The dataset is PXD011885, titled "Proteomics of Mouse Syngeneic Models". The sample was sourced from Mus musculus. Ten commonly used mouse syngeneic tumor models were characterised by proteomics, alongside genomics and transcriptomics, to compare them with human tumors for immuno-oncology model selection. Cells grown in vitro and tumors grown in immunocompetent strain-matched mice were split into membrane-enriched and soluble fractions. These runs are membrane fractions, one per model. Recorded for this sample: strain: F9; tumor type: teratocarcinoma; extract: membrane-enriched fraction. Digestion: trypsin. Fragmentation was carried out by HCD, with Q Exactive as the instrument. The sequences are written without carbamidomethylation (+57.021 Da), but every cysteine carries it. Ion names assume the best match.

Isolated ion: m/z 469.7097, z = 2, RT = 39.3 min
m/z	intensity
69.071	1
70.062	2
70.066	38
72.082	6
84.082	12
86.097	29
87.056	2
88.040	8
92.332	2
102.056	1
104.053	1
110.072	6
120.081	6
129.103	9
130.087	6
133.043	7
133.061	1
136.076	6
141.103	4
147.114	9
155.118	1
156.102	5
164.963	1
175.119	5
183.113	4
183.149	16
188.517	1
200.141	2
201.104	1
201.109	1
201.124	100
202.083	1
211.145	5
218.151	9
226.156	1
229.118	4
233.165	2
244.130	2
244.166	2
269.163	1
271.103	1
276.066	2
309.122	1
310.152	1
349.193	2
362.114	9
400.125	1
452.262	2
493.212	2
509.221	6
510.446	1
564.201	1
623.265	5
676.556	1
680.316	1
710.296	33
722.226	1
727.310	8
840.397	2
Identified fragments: 147.114 (y1+); 218.151 (y2+); 349.193 (y3+); 509.221 (y4+); 623.265 (y5+); 710.296 (y6+); 229.118 (b2+); 129.103 (y1-H2O+); 130.087 (y1-NH3+); 200.141 (y2-H2O+); 88.040 (a1+); 201.124 (a2+); 202.083 (int(SN)); 362.114 (int(SNC)); 84.082 (immonium K-NH3); 86.097 (immonium L/I); 87.056 (immonium N); 104.053 (immonium M); 133.043 (immonium C(cam))
Possible sequences: {"DISNCMAK": "99%"}
Modifications: only the fixed ones
Formula: C36H63N11O14S2
Calculated mass: 937.3997 Da
Mass error: +5.4 ppm
Bonds covered: 6 of 7
From protein: Cell surface hyaluronidase (Cemip2, Q5FWI3)
Residues: 1162-1169